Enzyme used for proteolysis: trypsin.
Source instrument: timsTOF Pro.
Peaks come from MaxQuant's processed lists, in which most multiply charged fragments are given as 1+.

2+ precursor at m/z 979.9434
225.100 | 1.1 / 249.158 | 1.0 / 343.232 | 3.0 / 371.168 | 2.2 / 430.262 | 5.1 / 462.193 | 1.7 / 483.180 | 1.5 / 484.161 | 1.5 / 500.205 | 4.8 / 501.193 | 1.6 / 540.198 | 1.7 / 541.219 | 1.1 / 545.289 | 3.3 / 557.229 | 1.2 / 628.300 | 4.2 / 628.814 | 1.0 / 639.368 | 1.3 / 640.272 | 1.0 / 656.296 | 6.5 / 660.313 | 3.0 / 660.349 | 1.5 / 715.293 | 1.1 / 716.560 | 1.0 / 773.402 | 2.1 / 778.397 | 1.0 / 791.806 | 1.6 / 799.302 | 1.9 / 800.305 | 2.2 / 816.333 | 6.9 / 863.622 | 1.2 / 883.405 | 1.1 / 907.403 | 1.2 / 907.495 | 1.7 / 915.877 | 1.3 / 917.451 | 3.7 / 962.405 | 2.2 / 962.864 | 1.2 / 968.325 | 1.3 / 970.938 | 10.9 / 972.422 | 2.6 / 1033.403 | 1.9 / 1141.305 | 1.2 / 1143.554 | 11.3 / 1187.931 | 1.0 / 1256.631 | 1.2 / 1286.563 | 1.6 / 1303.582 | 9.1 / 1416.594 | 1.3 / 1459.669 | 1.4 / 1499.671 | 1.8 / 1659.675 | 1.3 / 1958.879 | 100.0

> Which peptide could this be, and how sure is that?
NQQEGVC(cam)PEGSIDN(deam)SPVK
P(correct): 0.99

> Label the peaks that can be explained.
343.23: y3+ +PVK | 430.26: y4+ +S | 545.29: y5+ +N(deam) | 660.31: y6+ +D | 773.40: y7+ +I | 917.45: y9+ +GS | 1143.55: y11+ +PE | 1303.58: y12+ +C(cam) | 1459.67: y14+ +GV | 371.17: b3+ +NQQ | 500.21: b4+ +E | 557.23: b5+ +G | 656.30: b6+ +V | 816.33: b7+ +C(cam) | 1286.56: y12-NH3+ | 225.10: b2-H2O+ | 483.18: b4-NH3+ | 540.20: b5-NH3+ | 799.30: b7-NH3+ | 628.30: a6+ | 970.94: prec-H2O++

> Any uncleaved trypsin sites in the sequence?
It has none.

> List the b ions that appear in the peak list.
b3, b4, b5, b6 and b7.